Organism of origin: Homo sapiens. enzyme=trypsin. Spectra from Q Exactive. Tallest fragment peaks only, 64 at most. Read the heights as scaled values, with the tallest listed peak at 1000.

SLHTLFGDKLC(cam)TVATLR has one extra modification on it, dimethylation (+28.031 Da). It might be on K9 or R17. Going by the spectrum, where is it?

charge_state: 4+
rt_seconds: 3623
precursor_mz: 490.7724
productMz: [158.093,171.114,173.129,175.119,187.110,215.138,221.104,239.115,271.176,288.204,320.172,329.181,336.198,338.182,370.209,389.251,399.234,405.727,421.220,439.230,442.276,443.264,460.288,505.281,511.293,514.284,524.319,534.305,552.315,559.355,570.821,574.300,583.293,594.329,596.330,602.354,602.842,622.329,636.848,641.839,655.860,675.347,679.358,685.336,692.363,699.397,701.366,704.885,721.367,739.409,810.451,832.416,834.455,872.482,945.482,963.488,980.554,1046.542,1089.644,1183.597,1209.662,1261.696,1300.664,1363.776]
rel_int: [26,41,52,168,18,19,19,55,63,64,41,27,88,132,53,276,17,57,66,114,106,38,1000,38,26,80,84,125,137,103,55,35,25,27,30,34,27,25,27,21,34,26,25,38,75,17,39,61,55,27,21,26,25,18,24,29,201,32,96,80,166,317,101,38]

The signal assigned to y1 at 175.119, y3 at 389.251 and y4 at 460.288 is compatible with K9 and not with R17. Modified at K9: SLHTLFGDK(me2)LC(cam)TVATLR.

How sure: very likely, 90%
Annotation: 158.093: y1-NH3 | 171.114: internal VA | 173.129: a2 | 175.119: y1 | 215.138: internal TL | 221.104: internal HT-H2O | 239.115: internal HT | 271.176: y2-NH3 | 288.204: y2 | 320.172: b3-H2O | 329.181: internal GDK(me2) | 338.182: b3 | 389.251: y3 | 421.220: b4-H2O | 439.230: b4 | 442.276: y4-H2O | 443.264: y4-NH3 | 460.288: y4 | 505.281: b9-H2O^2+ | 514.284: b9^2+ | 524.319: a5 | 534.305: b5-H2O | 552.315: b5 | 559.355: y5 | 570.821: b10^2+ | 594.329: y10-NH3^2+ | 602.842: y10^2+ | 641.839: b11-H2O^2+ | 692.363: b12-H2O^2+ | 701.366: b12^2+ | 704.885: y12^2+ | 1089.644: y9 | 1261.696: y11 | 1300.664: b11